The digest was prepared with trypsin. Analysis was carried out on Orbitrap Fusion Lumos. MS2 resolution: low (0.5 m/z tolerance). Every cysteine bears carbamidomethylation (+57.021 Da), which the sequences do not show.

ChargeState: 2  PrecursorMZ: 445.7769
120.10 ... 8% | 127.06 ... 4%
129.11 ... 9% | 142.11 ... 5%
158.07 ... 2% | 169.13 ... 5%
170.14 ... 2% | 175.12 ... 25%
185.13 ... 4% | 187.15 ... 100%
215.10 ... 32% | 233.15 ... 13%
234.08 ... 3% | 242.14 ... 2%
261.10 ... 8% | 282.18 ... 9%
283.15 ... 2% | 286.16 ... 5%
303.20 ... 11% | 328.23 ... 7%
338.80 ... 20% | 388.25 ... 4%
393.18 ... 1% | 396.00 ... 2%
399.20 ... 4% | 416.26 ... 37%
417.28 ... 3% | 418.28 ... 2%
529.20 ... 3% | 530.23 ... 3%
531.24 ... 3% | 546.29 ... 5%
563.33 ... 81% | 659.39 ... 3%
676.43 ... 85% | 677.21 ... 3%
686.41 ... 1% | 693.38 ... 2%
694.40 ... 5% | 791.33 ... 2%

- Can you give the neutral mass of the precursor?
  889.539 Da, from (m/z − 1.00728) × 2.

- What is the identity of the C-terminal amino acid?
  Lysine [K].

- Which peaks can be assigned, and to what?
  y2 at 303.20 | y3 at 416.26 | y4 at 563.33 | y4++ at 282.18 | y5 at 676.43 | y5++ at 338.80 | y6++ at 388.25 | b2 at 215.10 | b3 at 328.23 | y1-H2O at 129.11 | y2-NH3 at 286.16 | y3-NH3 at 399.20 | y4-NH3 at 546.29 | y5-NH3 at 659.39 | a2 at 187.15 | imm(F) at 120.10 | y3 13C at 417.28

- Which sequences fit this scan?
  DVLFLRK (prob. 99%)

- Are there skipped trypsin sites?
  1 left uncut: after R6.

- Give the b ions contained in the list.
  b2 and b3.

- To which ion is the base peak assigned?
  Peak m/z 187.15 -> a2: the first 2 residues (DV), charge 1+, minus CO.